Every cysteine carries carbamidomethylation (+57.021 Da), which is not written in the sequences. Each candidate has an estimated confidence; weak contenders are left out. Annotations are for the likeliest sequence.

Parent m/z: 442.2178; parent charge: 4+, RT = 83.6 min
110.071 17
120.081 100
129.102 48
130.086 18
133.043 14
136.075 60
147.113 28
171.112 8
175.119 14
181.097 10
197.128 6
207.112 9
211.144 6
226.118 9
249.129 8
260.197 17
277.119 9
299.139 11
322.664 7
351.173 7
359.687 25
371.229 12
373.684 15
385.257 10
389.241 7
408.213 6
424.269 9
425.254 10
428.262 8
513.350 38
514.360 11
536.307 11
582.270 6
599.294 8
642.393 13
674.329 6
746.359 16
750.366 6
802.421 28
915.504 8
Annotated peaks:
y1+ +K	147.113
y2+ +L	260.197
y3+ +E	389.241
y4+ +F	536.307
b5+	599.294
b6+ +F	746.359
b6++	373.684
y1-H2O+	129.102
y1-NH3+	130.086
y3-H2O+	371.229
b5-NH3+	582.270
imm H	110.071
imm F	120.081
Assignment: KHFEGFPTDGNFELK (confidence 90%)
PTMs: none | Chemical formula: C82H116N20O24 | Calculated monoisotopic mass: 1764.8471 Da | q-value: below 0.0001 | From protein: Prostaglandin reductase 1 (Ptgr1, Q91YR9) | Taxon: Mus musculus | Order taken from the database: K1-G5, P7-N11
Probably mixed in: VDKITEYLCEPLRK/4 at m/z 441.74, with y4+ 513.350, y5+ 642.393, y6+ 802.421, y7+ 915.504

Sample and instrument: Species: Mus musculus. Proteolysis: trypsin. The spectra come from Orbitrap Exploris 480, and fragmentation was by HCD.